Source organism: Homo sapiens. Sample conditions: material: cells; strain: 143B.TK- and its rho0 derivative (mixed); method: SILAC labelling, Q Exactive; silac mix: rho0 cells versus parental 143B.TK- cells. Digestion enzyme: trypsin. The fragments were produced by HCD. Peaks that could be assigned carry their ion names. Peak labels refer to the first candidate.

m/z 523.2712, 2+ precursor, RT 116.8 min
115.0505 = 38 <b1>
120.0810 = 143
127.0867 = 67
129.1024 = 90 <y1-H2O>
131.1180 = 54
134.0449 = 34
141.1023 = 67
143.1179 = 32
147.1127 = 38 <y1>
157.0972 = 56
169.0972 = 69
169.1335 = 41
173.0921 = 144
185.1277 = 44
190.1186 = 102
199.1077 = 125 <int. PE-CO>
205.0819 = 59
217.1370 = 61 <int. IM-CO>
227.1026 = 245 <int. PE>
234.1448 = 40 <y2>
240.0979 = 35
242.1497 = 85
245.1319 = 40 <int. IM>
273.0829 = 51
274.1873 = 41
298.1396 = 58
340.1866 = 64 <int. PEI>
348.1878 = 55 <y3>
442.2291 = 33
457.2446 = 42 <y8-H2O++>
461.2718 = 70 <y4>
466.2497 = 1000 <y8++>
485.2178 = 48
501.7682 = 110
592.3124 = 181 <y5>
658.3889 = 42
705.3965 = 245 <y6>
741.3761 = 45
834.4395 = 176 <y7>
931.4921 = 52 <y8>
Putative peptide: (carb)-APEIMLNSK (0.99)
Modifications: carbamylation on the N-terminus
Theoretical neutral mass: 1044.5274 Da
Explained intensity: 64%
Bonds covered: 8 of 8
Order not fixed by the main ion series: none